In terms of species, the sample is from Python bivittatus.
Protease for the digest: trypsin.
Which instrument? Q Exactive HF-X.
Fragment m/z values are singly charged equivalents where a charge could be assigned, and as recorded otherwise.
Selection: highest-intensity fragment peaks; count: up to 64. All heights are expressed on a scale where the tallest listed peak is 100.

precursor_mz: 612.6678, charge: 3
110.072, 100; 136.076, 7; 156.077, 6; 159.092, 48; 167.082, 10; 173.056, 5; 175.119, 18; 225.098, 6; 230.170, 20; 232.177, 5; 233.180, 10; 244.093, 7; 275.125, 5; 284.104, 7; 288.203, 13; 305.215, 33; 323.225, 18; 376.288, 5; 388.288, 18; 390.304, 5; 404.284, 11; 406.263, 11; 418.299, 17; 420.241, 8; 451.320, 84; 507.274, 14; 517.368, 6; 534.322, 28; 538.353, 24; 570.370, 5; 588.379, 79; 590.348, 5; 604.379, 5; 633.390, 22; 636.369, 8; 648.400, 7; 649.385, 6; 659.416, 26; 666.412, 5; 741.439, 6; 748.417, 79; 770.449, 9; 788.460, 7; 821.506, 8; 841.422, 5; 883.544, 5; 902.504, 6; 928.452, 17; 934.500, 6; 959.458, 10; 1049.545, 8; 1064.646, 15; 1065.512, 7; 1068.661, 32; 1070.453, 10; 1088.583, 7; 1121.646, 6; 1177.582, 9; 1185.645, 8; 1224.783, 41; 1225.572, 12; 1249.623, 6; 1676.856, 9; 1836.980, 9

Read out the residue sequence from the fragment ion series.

Precursor (3+) at m/z 612.6678: neutral mass 1834.982 Da.

y ladder from the C-terminus, baseline water + proton = 19.018:
y1 451.320: +432.302 = K(+304.21)
y2 588.379: +137.059 = H
y3 659.416: +71.037 = A
y4 788.460: +129.044 = E
y5 902.504: +114.044 = N
y6 1088.583: +186.079 = W
Taking the last y ion from MH+ leaves 747.41 = an unresolved gap

In the b series, reading runs from the N-terminus and begins at a proton (1.007):
b1 406.263: +405.256 = T with the terminal +304.21
b2 534.322: +128.059 = Q
b3 633.390: +99.068 = V
b4 748.417: +115.027 = D
b5 934.500: +186.083 = W
b7 1177.582: +243.082 = perhaps D + Q, or E + N, or G + W (order unknown)
From the end of the b ladder to the whole peptide (MH+, less water): 640.40 = an unresolved gap

For the matched peptide, [+304.2071]-TQVDWNEAHK[+304.2071], the calculated mass is 1834.982 Da.

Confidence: high
Annotation: immonium H (110.072), immonium W (159.092), int NE (244.093), intact tag (305.215), b1 (406.263), y1 (451.320), b2 (534.322), y2-H2O (570.370), y2 (588.379), b3 (633.390), y3 (659.416), b4 (748.417), y4-H2O (770.449), y4 (788.460), y5 (902.504), b5 (934.500), y6 (1088.583), b7 (1177.582)